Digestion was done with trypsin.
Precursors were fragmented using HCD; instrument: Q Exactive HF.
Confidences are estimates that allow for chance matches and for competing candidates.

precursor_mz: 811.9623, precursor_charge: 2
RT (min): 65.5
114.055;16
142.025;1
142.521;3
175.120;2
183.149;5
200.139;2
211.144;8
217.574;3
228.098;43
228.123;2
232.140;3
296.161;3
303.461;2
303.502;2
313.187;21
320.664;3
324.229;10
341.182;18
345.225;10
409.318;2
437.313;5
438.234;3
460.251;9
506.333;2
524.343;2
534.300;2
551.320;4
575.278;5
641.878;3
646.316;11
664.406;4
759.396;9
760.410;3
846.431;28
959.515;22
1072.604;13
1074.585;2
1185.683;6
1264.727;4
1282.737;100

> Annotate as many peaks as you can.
{"175.120": "y1", "232.140": "y2", "345.225": "y3", "460.251": "y4", "575.278": "y5", "646.316": "y6", "759.396": "y7", "846.431": "y8", "959.515": "y9", "1072.604": "y10", "1185.683": "y11", "1282.737": "y12", "641.878": "y12++", "114.055": "b1", "228.098": "b2", "341.182": "b3", "438.234": "b4", "551.320": "b5", "664.406": "b6", "1264.727": "y12-H2O", "313.187": "a3", "183.149": "int(IP-CO)", "211.144": "int(IP)", "324.229": "int(IPL)", "437.313": "int(IPLL)", "524.343": "int(PLLLS)"}

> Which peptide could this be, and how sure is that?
{"[Acetyl]-ANIPLLLSLADDLGR": "99%"}